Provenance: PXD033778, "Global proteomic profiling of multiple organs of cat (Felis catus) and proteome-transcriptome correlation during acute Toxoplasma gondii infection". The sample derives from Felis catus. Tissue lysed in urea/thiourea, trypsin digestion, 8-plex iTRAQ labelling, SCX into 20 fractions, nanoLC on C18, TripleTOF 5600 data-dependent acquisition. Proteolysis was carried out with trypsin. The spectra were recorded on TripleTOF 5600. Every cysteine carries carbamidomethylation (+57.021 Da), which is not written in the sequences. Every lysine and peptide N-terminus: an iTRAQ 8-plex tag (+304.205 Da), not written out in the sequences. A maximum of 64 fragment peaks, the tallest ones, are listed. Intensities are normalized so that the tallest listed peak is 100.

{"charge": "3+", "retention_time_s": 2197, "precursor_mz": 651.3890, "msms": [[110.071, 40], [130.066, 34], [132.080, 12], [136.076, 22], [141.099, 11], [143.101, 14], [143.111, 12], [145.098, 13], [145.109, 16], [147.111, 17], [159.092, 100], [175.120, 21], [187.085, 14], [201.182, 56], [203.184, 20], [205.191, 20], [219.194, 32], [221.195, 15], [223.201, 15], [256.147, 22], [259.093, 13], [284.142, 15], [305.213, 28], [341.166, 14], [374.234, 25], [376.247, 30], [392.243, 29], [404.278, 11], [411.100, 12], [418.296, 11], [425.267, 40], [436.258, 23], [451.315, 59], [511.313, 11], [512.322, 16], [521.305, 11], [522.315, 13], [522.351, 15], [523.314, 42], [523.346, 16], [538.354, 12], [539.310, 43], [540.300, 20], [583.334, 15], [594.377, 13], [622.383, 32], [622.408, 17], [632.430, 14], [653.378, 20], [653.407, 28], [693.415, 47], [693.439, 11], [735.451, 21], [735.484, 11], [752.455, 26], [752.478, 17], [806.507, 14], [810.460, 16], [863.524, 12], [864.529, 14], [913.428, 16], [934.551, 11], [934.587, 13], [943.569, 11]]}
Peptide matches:
  AFVALGAPWGGVAK | 99%
Modifications: only the fixed ones
Theoretical neutral mass: 1951.1505 Da
Precursor error: -2.7 ppm
Matched intensity: 29%
Bonds covered: 9 of 13
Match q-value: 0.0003
Source protein: Phospholipase A2 group XV (PLA2G15, A0ABI7W2X8)
Protein positions: 218-231
Taxon: Felis catus
Order not fixed by the main ion series: P8-V12
Annotated peaks:
* 159.09 = imm(W)
* 305.21 = whole tag
* 376.25 = b1+
* 451.32 = y1+
* 522.35 = y2+
* 523.31 = b2+
* 622.38 = b3+
* 693.42 = b4+
* 806.51 = b5+
* 863.52 = b6+
* 864.53 = b6+ isotope
* 934.55 = b7+